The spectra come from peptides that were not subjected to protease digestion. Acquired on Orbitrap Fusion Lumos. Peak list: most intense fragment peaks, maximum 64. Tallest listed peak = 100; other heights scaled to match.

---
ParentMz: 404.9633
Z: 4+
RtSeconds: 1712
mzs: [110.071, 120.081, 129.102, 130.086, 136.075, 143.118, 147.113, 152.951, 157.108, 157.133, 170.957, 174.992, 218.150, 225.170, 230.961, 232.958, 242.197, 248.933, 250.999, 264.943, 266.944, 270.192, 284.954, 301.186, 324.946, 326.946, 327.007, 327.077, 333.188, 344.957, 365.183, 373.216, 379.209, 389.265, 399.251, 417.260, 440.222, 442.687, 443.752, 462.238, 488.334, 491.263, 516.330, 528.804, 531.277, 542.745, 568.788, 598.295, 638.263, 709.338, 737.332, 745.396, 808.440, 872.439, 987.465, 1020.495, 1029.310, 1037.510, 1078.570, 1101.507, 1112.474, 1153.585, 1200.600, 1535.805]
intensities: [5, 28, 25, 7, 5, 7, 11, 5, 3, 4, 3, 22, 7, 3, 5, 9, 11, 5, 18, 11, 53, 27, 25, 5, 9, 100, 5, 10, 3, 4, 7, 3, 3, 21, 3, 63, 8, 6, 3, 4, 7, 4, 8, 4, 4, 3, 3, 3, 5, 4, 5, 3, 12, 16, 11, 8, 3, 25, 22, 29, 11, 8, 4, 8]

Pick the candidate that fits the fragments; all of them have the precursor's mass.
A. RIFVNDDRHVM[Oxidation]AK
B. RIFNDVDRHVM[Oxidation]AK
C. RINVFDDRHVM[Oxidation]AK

The peptide is RIFVNDDRHVM[Oxidation]AK (A). For the b and y ions, the match counts are 12 for A, 10 for B and 9 for C.

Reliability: 99%
Labelled peaks: 110.071 [immonium H] | 120.081 [immonium F] | 129.102 [y1-H2O] | 130.086 [y1-NH3] | 147.113 [y1] | 218.150 [y2] | 242.197 [a2] | 270.192 [b2] | 301.186 [y3-CH4SO] | 365.183 [y3] | 379.209 [y6^2] | 389.265 [a3] | 399.251 [b3-H2O] | 417.260 [b3] | 488.334 [a4] | 516.330 [b4] | 542.745 [y9-NH3^2] | 568.788 [b9-NH3^2] | 745.396 [b6] | 808.440 [y7-CH4SO] | 872.439 [y7] | 987.465 [y8] | 1037.510 [y9-CH4SO] | 1101.507 [y9] | 1153.585 [b9]